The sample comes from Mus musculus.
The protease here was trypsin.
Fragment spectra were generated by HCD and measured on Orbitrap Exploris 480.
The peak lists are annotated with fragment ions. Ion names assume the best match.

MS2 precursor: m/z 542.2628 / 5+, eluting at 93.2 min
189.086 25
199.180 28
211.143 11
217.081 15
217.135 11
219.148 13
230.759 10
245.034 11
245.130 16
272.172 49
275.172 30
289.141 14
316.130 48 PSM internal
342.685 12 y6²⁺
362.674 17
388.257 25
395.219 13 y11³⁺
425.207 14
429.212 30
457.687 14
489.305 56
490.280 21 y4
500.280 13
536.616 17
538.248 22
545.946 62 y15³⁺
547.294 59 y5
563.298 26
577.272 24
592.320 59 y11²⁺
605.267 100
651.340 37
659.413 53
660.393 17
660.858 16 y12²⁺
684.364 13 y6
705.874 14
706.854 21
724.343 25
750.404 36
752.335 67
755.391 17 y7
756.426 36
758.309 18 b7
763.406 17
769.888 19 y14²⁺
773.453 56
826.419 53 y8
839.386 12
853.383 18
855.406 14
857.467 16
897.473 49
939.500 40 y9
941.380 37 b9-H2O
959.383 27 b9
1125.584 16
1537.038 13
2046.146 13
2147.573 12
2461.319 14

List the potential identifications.
* LGDHGYDNSLPSMHPFLAAHGPAFR [99%]